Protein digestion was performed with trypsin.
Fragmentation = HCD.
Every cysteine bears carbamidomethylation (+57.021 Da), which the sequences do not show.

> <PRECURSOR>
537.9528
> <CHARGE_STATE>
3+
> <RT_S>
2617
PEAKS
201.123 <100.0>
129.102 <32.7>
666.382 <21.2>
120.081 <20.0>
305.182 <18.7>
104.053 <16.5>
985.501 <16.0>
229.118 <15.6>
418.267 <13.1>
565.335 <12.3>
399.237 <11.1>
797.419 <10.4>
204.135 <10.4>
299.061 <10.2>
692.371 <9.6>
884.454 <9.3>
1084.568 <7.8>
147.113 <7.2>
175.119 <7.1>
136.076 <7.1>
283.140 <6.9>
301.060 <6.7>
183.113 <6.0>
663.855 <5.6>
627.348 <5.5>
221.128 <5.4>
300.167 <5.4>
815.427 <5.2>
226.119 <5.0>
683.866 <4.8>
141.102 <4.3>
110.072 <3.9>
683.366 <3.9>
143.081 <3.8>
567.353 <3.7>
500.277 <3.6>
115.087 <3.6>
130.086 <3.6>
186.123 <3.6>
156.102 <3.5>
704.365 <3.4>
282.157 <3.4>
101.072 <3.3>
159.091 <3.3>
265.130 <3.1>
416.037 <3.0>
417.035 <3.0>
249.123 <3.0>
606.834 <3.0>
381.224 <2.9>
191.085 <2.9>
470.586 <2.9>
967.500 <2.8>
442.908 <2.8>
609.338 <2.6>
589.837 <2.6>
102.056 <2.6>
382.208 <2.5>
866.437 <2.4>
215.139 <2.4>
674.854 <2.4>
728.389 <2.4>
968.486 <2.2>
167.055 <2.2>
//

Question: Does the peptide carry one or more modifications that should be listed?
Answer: No modification to report.

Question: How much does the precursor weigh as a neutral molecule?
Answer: 1610.837 Da; that is (m/z − 1.00728) times 3.

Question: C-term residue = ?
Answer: Lysine, K.

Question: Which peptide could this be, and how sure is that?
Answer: DLGNKVTSMTFLTGK
P(correct): 99%

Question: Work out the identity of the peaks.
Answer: 104.053 [immonium M], 120.081 [immonium F], 129.102 [y1-H2O], 130.086 [y1-NH3], 147.113 [y1], 186.123 [y2-H2O], 201.123 [a2], 204.135 [y2], 215.139 [int(LT)], 221.128 [int(TF-CO)], 229.118 [b2], 249.123 [int(TF)], 300.167 [int(GNK)], 305.182 [y3], 399.237 [int(GNKV)], 418.267 [y4], 442.908 [y12+++], 565.335 [y5], 606.834 [y11++], 609.338 [b6-H2O], 627.348 [b6], 663.855 [y12++], 666.382 [y6], 683.366 [y13-H2O++], 683.866 [y13-H2O++ isotope], 692.371 [y13++], 728.389 [b7], 797.419 [y7], 815.427 [b8], 866.437 [y8-H2O], 884.454 [y8], 967.500 [y9-H2O], 968.486 [y9-NH3], 985.501 [y9], 1084.568 [y10]